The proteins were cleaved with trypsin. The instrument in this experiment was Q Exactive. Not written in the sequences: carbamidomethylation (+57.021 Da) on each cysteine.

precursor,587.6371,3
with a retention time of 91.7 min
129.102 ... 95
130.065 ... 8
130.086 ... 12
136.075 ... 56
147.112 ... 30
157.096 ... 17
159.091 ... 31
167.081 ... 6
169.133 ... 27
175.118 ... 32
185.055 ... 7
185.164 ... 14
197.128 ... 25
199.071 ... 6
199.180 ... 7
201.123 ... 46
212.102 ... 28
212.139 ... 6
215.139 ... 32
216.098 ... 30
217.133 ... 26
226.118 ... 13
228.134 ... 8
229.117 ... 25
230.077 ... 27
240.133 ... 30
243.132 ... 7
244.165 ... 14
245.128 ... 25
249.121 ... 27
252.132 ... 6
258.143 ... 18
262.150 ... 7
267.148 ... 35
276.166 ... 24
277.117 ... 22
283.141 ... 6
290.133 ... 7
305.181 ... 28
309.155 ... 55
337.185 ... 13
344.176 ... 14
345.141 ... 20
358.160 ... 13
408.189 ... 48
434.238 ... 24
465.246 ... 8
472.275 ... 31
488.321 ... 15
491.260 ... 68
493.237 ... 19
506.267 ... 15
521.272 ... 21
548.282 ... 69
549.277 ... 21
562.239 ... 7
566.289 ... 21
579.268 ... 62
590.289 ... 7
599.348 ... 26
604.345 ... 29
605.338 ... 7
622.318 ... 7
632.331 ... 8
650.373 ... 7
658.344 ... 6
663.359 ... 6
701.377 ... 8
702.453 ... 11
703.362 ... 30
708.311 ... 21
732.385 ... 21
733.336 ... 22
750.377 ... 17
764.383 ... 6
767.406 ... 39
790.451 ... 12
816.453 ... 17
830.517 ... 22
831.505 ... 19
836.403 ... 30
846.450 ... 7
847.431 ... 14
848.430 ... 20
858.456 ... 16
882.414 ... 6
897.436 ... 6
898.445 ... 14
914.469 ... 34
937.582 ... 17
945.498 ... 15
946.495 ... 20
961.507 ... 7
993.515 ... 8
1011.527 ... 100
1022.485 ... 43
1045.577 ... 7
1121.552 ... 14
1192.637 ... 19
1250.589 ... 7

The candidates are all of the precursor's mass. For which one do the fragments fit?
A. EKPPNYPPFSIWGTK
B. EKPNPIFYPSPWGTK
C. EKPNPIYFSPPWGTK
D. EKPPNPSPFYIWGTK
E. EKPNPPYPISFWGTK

EKPPNPSPFYIWGTK (D).

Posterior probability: 0.99
Peak assignments:
y8 1011.527
y1-H2O 129.102
b5-H2O 548.282
y4 491.260
Imm-Y 136.075
int PPN 309.155
int PFY 408.189
y6 767.406
y7 914.469
Imm-W 159.091
b2-H2O 240.133
y1 147.112
y5 604.345
y3 305.181
b4-H2O 434.238
int PFYI 521.272
b5 566.289
int PPNPS 493.237
b2 258.143
b7 750.377
y8++ 506.267
b8 847.431
b3-H2O 337.185
y1-NH3 130.086
y8-H2O 993.515
int PPNPSP 590.289
y7-NH3 897.436